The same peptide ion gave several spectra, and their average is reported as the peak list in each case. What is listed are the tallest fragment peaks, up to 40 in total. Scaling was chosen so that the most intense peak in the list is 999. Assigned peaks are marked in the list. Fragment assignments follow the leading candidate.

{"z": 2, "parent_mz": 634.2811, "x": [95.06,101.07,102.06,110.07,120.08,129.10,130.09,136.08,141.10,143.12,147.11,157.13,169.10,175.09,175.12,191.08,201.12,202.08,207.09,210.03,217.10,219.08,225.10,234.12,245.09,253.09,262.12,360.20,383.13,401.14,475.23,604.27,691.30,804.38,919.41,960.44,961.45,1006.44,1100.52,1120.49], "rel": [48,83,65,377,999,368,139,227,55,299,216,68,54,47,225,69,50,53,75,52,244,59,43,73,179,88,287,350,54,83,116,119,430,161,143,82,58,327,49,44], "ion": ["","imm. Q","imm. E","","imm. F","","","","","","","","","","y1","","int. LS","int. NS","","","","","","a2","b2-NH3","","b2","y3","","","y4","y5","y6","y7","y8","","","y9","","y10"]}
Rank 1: FNSS(+27.99)LSEDGQR
Estimated probability: 0.98
Chemical formula: C51H78N16O22; Theoretical neutral mass: 1266.5477 Da; Bond coverage: 9 of 10; From protein: Dihydrolipoyllysine-residue acetyltransferase component of pyruvate dehydrogenase complex (aceF, P06959); Protein's organism: Escherichia coli; Order taken from the database: G9-Q10

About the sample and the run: The sample comes from Escherichia coli. Fragmentation was done with HCD.